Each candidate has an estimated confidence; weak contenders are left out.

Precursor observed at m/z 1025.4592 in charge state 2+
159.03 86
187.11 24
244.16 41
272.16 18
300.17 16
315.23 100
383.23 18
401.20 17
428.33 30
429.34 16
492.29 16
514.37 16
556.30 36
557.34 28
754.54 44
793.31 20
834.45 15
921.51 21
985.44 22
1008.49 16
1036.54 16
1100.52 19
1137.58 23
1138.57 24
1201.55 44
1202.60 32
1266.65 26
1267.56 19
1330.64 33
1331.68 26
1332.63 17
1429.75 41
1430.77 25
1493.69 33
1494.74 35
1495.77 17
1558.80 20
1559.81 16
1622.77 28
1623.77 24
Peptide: GAWLEYETDSNDIM(ox)YVK
Reliability: 99%
Alternative assignments: none
PTMs: oxidation on M14 | Calculated mass: 2048.9037 Da | Mass error: +0.1 ppm | Cleavages seen: 9 of 16 | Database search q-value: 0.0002 | Order not fixed by the main ion series: G1-W3, S10-N11, D12-I13, M14-K17
Identified fragments: {"immonium W": 159.03, "b3": 315.23, "b4": 428.33, "y4": 556.30, "b5": 557.34, "y8": 985.44, "y9": 1100.52, "y10": 1201.55, "y10 isotope": 1202.60, "b11": 1266.65, "b11 isotope": 1267.56, "y11": 1330.64, "y11 isotope": 1331.68, "y12": 1493.69, "b13": 1494.74, "b13 isotope": 1495.77, "y13": 1622.77}

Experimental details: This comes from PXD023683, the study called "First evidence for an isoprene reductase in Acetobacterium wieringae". Experimental condition: organism: enrichment culture (Acetobacterium wieringae and Comamonas sp.); material: cells; medium: H2/bicarbonate minimal medium; treatment: no isoprene; time: 10 days. Enzyme: trypsin. Spectra were recorded on Orbitrap Fusion Lumos using HCD fragmentation. Fragments were measured at unit resolution, so match them within 0.5 m/z.